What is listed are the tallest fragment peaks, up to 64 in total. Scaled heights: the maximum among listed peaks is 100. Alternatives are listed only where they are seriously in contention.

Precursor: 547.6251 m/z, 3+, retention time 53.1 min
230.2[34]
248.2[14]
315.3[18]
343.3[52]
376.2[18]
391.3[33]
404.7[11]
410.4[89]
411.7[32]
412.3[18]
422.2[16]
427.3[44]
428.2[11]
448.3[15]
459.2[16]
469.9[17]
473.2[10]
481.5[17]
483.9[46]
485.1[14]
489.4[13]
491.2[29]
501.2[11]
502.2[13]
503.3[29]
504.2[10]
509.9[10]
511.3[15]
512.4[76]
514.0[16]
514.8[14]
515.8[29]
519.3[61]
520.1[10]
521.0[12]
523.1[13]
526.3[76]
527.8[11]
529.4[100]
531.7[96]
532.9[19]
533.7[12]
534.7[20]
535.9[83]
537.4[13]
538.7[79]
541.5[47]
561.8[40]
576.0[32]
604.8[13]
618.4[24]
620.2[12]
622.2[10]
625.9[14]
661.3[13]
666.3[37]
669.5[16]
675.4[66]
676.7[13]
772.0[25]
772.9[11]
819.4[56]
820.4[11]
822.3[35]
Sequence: [+229.1629]-TGFGGK[+42.0106]FGVQSER
P(correct): 0.99
Chemical formula: C70[13C]4H114N19[15N]O22
Calculated mass: 1639.8521 Da
Intensity explained: 33%
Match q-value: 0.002
Organism: Homo sapiens
Measured neutral mass: 1639.853 Da
Order taken from the database: T1-K6, E12-R13
Identified fragments: 391.3: y3, 410.4: b6²⁺, 411.7: y7²⁺, 483.9: b7²⁺, 501.2: y4-H2O, 512.4: b8²⁺, 519.3: y4, 520.1: y4 M+1, 561.8: b9²⁺, 618.4: y5 or y11-H2O²⁺, 625.9: b10²⁺, 669.5: b11²⁺, 675.4: y6, 819.4: b6, 820.4: b6 M+1, 822.3: y7

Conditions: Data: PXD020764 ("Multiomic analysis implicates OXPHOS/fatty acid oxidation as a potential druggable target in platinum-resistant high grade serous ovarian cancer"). The sample was prepared from Homo sapiens. The sample: material: cells; health: high grade serous ovarian cancer; extract: acetyl-lysine peptide enrichment (acetylome); multiplexed conditions: cell line pairs (platinum-sensitive and resistant), carboplatin 8 h, 24 h or vehicle, plus bridge channel. Cleaved with trypsin. The spectra come from Orbitrap Fusion, and fragmentation was by CID. Fragment m/z values are accurate only to about 0.5.